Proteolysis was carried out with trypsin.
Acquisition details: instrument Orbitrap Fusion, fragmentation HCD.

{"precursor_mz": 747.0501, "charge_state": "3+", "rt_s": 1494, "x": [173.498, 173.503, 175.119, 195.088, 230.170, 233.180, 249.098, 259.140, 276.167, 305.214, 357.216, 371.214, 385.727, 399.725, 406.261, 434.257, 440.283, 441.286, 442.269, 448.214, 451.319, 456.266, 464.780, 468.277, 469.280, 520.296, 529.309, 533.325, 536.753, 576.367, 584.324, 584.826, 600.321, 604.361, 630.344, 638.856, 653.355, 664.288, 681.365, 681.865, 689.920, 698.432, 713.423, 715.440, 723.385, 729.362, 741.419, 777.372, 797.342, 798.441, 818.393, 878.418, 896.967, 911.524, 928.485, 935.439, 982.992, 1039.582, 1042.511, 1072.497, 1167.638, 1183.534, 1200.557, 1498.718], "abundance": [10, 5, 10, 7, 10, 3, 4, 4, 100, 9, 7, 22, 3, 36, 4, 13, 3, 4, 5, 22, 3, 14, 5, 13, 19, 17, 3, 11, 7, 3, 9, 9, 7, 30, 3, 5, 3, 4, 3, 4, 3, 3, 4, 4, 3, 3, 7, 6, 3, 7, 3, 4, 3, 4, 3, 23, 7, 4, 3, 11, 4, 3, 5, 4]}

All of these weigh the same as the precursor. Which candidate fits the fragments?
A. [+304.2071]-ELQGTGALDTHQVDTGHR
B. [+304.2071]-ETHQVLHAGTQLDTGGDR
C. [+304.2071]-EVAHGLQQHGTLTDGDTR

[+304.2071]-EVAHGLQQHGTLTDGDTR, option C. The matched b and y ions number 2 for A, 2 for B and 26 for C.

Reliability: 99%
Matched peaks: 175.119 -> y1, 195.088 -> internal HG, 259.140 -> y2-NH3, 276.167 -> y2, 305.214 -> whole tag, 371.214 -> b4^2+, 399.725 -> b5^2+, 406.261 -> a1, 434.257 -> b1, 448.214 -> y4, 456.266 -> b6^2+, 520.296 -> b7^2+, 533.325 -> b2, 536.753 -> y10^2+, 576.367 -> a3, 584.324 -> b8^2+, 584.826 -> b8^2+ M+1, 604.361 -> b3, 664.288 -> y6, 681.365 -> b10^2+, 681.865 -> b10^2+ M+1, 713.423 -> a4, 741.419 -> b4, 777.372 -> y7, 798.441 -> b5, 818.393 -> y15^2+, 878.418 -> y8, 911.524 -> b6, 935.439 -> y9, 1039.582 -> b7, 1072.497 -> y10, 1167.638 -> b8, 1183.534 -> y11-NH3, 1200.557 -> y11, 1498.718 -> y14